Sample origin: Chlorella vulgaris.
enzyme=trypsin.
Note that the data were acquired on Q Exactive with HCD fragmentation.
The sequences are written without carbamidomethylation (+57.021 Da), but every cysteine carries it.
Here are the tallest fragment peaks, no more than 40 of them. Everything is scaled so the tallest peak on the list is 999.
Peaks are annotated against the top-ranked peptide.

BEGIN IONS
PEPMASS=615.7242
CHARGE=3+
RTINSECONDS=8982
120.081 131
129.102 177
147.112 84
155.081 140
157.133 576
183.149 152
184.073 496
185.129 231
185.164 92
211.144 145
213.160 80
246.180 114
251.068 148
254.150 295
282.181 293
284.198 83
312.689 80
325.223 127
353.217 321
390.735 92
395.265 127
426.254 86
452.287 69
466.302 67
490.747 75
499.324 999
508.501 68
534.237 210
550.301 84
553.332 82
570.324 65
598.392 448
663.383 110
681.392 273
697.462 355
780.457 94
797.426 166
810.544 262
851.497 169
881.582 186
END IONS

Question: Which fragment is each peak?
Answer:
- 147.112: y1
- 246.180: y2
- 499.324: y5
- 598.392: y6
- 697.462: y7
- 810.544: y8
- 881.582: y9
- 185.129: b2
- 282.181: b3
- 395.265: b4
- 466.302: b5
- 129.102: y1-H2O
- 157.133: a2
- 155.081: int PG
- 183.149: int IP-CO
- 185.164: int LV-CO
- 211.144: int IP
- 213.160: int LV
- 254.150: int VPG
- 284.198: int VAL
- 353.217: int VVPG
- 553.332: int PLALSA

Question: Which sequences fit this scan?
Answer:
1) AIPLALSAAGVALVVPGVVK (99%)

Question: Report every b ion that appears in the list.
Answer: b2, b3, b4 and b5.

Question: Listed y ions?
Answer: y1, y2, y5, y6, y7, y8 and y9.

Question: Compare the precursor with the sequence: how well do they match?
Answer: The calculated m/z equals 615.7239; accordingly, the error equals +0.5 ppm.

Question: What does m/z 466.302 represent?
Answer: m/z 466.302 corresponds to b5, i.e. the first 5 residues (AIPLA), charge 1+.